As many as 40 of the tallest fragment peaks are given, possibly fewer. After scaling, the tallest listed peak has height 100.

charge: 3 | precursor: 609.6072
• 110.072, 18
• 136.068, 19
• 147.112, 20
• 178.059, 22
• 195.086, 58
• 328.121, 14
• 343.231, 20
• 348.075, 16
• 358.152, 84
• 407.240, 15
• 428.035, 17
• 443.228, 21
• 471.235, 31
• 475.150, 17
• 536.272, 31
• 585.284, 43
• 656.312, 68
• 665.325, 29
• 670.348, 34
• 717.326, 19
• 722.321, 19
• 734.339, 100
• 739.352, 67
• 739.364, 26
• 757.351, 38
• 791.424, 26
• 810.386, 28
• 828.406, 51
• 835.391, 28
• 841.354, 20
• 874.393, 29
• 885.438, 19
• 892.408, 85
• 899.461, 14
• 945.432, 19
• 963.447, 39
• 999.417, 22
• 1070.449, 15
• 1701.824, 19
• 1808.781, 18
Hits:
#1 GHYLNATAGTC[+57.0215]EEM[+31.9898]IK (prob. 0.45)
#2 GHYLNATAGTC[+57.0215]EEM[+31.9898]LK (prob. 0.45)
Leucine and isoleucine cannot be told apart here.
Neutral mass: 1825.800 Da
Peak identities (first sequence):
• 110.072, 18 [Imm-H]
• 136.068, 19 [n/a]
• 147.112, 20 [y1]
• 178.059, 22 [n/a]
• 195.086, 58 [b2]
• 328.121, 14 [n/a]
• 343.231, 20 [n/a]
• 348.075, 16 [n/a]
• 358.152, 84 [b3]
• 407.240, 15 [n/a]
• 428.035, 17 [n/a]
• 443.228, 21 [n/a]
• 471.235, 31 [b4]
• 475.150, 17 [n/a]
• 536.272, 31 [n/a]
• 585.284, 43 [b5]
• 656.312, 68 [b6]
• 665.325, 29 [n/a]
• 670.348, 34 [n/a]
• 717.326, 19 [n/a]
• 722.321, 19 [n/a]
• 734.339, 100 [n/a]
• 739.352, 67 [b7-18]
• 739.364, 26 [n/a]
• 757.351, 38 [b7]
• 791.424, 26 [n/a]
• 810.386, 28 [b8-18]
• 828.406, 51 [b8]
• 835.391, 28 [n/a]
• 841.354, 20 [y6]
• 874.393, 29 [n/a]
• 885.438, 19 [b9]
• 892.408, 85 [n/a]
• 899.461, 14 [n/a]
• 945.432, 19 [n/a]
• 963.447, 39 [n/a]
• 999.417, 22 [y8]
• 1070.449, 15 [y9]
• 1701.824, 19 [n/a]
• 1808.781, 18 [n/a]

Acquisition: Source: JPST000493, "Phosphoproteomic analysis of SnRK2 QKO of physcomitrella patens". Sample details: organism: Physcomitrella patens. The protease used was trypsin. The instrument used was TripleTOF 5600.